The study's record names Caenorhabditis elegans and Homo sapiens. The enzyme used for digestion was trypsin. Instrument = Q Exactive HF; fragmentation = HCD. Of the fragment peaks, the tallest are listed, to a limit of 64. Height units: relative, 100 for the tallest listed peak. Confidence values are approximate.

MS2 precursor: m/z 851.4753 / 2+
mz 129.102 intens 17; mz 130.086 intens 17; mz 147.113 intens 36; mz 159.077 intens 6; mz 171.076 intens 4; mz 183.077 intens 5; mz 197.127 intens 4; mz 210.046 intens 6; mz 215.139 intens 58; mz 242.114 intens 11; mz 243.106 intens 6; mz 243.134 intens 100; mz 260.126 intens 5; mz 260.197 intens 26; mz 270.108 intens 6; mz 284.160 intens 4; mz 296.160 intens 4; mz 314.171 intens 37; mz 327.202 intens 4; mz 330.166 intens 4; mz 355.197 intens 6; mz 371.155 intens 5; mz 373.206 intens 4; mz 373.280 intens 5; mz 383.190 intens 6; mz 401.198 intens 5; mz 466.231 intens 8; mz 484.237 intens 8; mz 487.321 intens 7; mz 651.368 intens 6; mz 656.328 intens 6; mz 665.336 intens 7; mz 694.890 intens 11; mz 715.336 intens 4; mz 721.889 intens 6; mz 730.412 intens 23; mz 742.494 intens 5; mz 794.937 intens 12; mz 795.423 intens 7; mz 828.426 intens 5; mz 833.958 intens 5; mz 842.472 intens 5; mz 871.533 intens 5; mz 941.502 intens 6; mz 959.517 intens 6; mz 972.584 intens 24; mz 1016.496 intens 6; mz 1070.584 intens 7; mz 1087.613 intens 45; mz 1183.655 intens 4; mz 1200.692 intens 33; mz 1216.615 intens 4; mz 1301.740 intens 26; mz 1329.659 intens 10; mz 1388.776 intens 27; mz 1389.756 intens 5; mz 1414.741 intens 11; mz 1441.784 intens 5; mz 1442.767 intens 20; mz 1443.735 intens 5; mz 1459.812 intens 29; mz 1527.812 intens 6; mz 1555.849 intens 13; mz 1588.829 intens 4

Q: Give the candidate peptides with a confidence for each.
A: {"LEASTIDTERVNLLK": "confident, 99%"}

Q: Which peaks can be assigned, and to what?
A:
y1-H2O	129.102
y1-NH3	130.086
y1	147.113
AS internal	159.077
a2	215.139
AST-H2O internal	242.114
b2	243.134
AST internal	260.126
y2	260.197
b3-H2O	296.160
b3	314.171
VNL internal	327.202
TID internal	330.166
a4	373.206
y3	373.280
b4-H2O	383.190
b4	401.198
b5-H2O	484.237
y4	487.321
y11^2	651.368
b12-H2O^2	656.328
b12^2	665.336
y12^2	694.890
b13^2	721.889
y13^2	730.412
y6	742.494
y14^2	794.937
precursor-H2O^2	842.472
y7	871.533
y8	972.584
y9-NH3	1070.584
y9	1087.613
y10-NH3	1183.655
y10	1200.692
y11	1301.740
b12	1329.659
y12	1388.776
y13-H2O	1441.784
b13	1442.767
y13	1459.812
b14	1555.849

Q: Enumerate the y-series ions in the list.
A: y1, y2, y3, y4, y6, y7, y8, y9, y10, y11, y12, y13 and y14.

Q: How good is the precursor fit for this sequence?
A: The theoretical value, m/z 851.4727, yields a relative error of +3.0 ppm.

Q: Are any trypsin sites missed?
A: Cleavage did not occur after R10; the total is 1.

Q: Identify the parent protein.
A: Cytochrome b-c1 complex subunit 1, mitochondrial (ucr-1, P98080, Caenorhabditis elegans), residues 146 to 160.